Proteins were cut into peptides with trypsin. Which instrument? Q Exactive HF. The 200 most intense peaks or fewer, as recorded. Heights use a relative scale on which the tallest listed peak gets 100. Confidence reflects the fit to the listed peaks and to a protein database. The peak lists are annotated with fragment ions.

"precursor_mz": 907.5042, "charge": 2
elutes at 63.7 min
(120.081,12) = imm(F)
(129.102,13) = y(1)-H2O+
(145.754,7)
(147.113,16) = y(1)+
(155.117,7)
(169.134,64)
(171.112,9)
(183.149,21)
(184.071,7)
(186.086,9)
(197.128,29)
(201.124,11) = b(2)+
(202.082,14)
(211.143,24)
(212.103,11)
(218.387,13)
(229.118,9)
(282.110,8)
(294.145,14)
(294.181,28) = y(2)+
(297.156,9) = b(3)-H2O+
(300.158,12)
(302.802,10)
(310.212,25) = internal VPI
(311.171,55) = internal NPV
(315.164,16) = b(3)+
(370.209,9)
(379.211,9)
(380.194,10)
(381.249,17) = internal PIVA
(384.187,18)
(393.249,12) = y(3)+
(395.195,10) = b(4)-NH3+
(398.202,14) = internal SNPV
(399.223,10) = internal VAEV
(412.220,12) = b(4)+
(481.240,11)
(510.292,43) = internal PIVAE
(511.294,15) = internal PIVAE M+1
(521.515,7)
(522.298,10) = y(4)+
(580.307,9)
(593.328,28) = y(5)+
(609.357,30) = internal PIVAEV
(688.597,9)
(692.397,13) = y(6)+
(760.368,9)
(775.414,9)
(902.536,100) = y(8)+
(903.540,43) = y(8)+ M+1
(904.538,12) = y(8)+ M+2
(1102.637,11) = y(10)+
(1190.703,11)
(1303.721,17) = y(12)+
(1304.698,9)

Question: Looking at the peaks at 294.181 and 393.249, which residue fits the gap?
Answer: The step is 99.068; valine (V) has residue mass 99.068 and matches it.

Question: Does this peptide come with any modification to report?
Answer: No, none to report.

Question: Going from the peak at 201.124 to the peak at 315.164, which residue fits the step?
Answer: The match is asparagine (N): gap 114.040, residue mass 114.043.

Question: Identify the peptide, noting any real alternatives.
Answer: ISNPVNSTVPIVAEVFK
ID confidence: 0.99

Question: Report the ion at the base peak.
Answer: For m/z 902.536, the assignment is y(8)+: the last 8 residues (PIVAEVFK), charge 1+.

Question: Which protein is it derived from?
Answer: Malate dehydrogenase (CNMCM8927_004956, A0AAN5YW81, Aspergillus lentulus), residues 140 to 156 (other genes whose proteins hold it: 3).

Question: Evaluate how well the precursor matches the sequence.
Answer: The deviation from the calculated m/z of 907.5066 is -2.6 ppm.